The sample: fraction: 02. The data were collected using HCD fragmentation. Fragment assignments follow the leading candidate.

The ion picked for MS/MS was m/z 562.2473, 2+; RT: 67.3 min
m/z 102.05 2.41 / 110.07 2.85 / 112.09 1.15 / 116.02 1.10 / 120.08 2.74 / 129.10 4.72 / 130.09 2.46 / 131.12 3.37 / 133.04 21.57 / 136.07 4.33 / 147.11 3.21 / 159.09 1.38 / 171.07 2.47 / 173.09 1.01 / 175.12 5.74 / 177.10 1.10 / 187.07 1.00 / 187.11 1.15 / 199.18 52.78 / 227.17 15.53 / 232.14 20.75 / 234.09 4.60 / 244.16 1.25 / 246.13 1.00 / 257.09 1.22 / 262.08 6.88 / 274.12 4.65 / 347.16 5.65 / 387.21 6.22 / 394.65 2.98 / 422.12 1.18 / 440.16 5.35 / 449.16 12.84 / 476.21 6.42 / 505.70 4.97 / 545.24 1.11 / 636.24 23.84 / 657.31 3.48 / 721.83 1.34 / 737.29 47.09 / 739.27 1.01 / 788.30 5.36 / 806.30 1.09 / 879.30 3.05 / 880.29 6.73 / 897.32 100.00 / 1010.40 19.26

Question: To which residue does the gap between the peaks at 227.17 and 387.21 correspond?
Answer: The residue matching the gap of 160.04 is cysteine (C) with carbamidomethylation, residue mass 160.03.

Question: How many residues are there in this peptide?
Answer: Length: 9 residues.

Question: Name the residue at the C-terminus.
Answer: The residue is arginine (R).

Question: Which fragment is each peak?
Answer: y1+ (175.12) | y2+ (232.14) | y3+ (347.16) | y4+ (476.21) | y5+ (636.24) | y6+ (737.29) | y7+ (897.32) | y7++ (449.16) | y8+ (1010.40) | y8++ (505.70) | b2+ (227.17) | b3+ (387.21) | y7-H2O+ (879.30) | y7-NH3+ (880.29) | y7-H2O++ (440.16) | a2+ (199.18) | C(+57.02)T-CO internal (234.09) | LC(+57.02)-CO internal (246.13) | C(+57.02)T internal (262.08) | LC(+57.02) internal (274.12) | C(+57.02)TC(+57.02) internal (422.12) | immonium E (102.05) | immonium R-NH3 (112.09) | immonium C(cam) (133.04)

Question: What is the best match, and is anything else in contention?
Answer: ILC(+57.02)TC(+57.02)EDGR
Assignment confidence: near certain, 99%

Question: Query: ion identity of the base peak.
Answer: What appears at m/z 897.32 is y7+, namely the last 7 residues (CTCEDGR), charge 1+.